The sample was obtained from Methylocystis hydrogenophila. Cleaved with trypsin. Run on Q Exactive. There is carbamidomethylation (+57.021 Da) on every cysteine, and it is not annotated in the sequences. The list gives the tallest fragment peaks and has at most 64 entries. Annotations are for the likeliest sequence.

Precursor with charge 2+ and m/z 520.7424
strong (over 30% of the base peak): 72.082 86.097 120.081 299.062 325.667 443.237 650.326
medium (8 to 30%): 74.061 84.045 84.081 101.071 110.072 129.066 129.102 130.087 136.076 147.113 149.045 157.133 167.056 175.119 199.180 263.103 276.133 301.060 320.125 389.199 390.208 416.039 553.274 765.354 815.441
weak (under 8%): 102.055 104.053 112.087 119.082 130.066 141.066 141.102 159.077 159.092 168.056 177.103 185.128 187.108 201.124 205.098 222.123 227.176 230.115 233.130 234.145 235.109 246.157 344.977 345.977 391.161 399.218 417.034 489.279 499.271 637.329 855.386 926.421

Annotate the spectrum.
175.12 -> y1, 390.21 -> y4, 553.27 -> y5, 650.33 -> y6, 325.67 -> y6 2+, 765.35 -> y7, 129.07 -> b2, 276.13 -> b3, 391.16 -> b4, 101.07 -> a2, 320.13 -> int(GFD), 112.09 -> imm(R-NH3), 120.08 -> imm(F), 136.08 -> imm(Y)

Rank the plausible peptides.
AGFDPYGASR
ID confidence: very strong
Runners-up: nothing close

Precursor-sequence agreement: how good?
That is an error of -2.0 ppm, since the calculated m/z is 520.7434.